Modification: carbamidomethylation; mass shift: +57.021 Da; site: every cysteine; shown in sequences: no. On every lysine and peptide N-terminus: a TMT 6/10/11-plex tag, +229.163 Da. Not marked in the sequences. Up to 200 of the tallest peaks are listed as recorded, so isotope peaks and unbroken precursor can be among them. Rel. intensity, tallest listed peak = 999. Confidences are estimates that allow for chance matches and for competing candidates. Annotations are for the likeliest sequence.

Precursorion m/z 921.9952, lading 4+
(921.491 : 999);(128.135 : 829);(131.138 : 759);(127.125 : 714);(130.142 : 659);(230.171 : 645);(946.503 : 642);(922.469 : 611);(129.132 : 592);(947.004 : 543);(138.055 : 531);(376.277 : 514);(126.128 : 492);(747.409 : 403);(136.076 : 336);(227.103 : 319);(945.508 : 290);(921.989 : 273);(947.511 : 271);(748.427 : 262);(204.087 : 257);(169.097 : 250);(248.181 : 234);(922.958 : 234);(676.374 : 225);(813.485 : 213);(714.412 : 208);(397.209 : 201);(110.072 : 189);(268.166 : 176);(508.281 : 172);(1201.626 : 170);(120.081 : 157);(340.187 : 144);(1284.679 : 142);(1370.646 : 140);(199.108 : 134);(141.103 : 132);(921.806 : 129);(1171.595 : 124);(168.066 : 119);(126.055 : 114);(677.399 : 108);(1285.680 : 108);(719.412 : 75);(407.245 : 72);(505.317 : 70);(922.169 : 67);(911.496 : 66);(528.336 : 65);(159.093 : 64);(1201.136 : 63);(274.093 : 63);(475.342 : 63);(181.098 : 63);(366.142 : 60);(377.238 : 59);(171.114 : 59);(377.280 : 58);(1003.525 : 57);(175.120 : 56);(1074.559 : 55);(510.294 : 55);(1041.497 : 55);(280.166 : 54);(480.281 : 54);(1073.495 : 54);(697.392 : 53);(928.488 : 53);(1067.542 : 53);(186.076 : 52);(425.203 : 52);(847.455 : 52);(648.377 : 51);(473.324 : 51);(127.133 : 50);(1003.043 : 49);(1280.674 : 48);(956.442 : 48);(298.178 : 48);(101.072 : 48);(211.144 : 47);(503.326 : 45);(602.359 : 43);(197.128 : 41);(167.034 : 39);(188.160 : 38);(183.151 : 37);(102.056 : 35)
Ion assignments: 376.28 [y1 +K] | 648.38 [y4 +GNT] | 503.33 [y5++ +K] | 697.39 [y8++ +LCD] | 847.46 [y11++ +GQD] | 946.50 [y13++ +PT] | 1003.04 [y14++ +L] | 1201.14 [y18++] | 377.24 [b1 +F] | 508.28 [b2 +M] | 676.37 [b4 +PA] | 747.41 [b5 +A] | 945.51 [b7 +PT] | 1171.60 [b9 +PE] | 1284.68 [b10 +L] | 480.28 [a2] | 719.41 [a5] | 921.99 [parent++++] | 268.17 [internal PAV] | 340.19 [internal PEL] | 397.21 [internal PAVE] | 425.20 [internal PTPE] | 510.29 [internal PAVEL] | 101.07 [immonium Q] | 102.06 [immonium E] | 120.08 [immonium F] | 230.17 [whole tag] | 126.13 [reporter ion] | 127.13 [reporter ion] | 127.13 [reporter ion] | 128.14 [reporter ion] | 129.13 [reporter ion] | 130.14 [reporter ion] | 131.14 [reporter ion] | 377.28 [y1 13C] | 947.00 [y13++ 13C] | 947.51 [y13++ 13C2] | 1285.68 [b10 13C]
Candidate: FMPAAPTPELPAVELPTGQDLCDKGNTK (prob. 99%)
PTMs: only the fixed ones; Chemical formula: C155[13C]12H269N36[15N]3O49S2; Calculated mass: 3683.9511 Da; Mass error: +0.2 ppm; Explained intensity: 57%; Backbone bonds with an ion: 14 of 27; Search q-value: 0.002; Protein: Vitamin D-binding protein (GC, A0ABI7XRM3); Taxon: Felis catus; Specificity: one end was not made by the enzyme

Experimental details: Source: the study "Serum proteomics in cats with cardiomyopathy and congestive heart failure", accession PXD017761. Biological source: Felis catus. Conditions of this sample: material: serum. The proteins were cleaved with trypsin. Data acquired on Q Exactive.